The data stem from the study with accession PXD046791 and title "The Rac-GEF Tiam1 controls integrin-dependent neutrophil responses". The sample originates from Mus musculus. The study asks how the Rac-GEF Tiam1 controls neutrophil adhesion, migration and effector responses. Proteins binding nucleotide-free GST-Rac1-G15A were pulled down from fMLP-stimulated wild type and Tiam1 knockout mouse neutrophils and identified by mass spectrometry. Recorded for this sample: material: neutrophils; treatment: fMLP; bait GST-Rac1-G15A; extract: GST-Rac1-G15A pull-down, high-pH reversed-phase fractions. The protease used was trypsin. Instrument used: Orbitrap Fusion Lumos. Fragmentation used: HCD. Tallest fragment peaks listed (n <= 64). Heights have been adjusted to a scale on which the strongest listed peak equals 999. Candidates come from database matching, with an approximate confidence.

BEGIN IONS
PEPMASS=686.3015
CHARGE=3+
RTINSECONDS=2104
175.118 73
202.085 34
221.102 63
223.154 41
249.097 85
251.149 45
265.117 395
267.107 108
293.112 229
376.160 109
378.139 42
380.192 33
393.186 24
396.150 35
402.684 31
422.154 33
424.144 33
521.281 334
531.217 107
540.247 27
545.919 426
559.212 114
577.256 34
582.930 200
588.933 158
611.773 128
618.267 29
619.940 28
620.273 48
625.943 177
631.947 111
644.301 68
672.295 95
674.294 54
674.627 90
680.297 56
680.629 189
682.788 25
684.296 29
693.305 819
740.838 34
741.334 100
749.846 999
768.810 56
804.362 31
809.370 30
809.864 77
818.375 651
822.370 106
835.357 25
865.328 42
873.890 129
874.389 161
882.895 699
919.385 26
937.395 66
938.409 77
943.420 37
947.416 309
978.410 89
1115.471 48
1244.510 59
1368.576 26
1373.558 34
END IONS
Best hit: YEEHLYERDEGDKW[Dioxidation]R
Estimated probability: 0.90
Formula: C89H125N25O32
Calculated monoisotopic mass: 2055.8922 Da
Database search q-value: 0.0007
Organism: Schistosoma japonicum
Order not shown by the fragments: E7-R8, G11-D12
Annotated peaks: 749.846: y_11^2 | 693.305: y_10^2 | 882.895: y_13^2 | 818.375: y_12^2 | 545.919: y_12^3 | 265.117: a_2 | 521.281: y_3 | 947.416: y_14^2 | 293.112: b_2 | 680.629: precursor-NH3^3 | 874.389: y_13-NH3^2 | 588.933: y_13^3 | 873.890: y_13-H2O^2 | 611.773: y_9^2 | 559.212: b_4 | 631.947: y_14^3 | 376.160: y_2-NH3 | 267.107: internal EH | 531.217: a_4 | 822.370: y_6 | 741.334: y_11-NH3^2 | 672.295: b_5 | 249.097: internal EH-H2O | 809.864: y_12-NH3^2 | 938.409: y_14-H2O^2 | 175.118: y_1 | 644.301: a_5 | 937.395: y_7 | 768.810: b_12^2 | 680.297: precursor-H2O^3 | 251.149: internal HL | 378.139: internal EEH-H2O | 223.154: internal HL-CO | 396.150: internal EEH | 740.838: y_11-H2O^2 | 380.192: internal EHL | 422.154: b_3 | 804.362: y_6-H2O | 402.684: y_6-H2O^2 | 809.370: y_12-H2O^2 | 684.296: y_10-H2O^2 | 618.267: b_9^2 | 919.385: y_7-H2O | 1368.576: y_10-NH3 | 682.788: b_10^2 | 835.357: b_6 | 393.186: y_2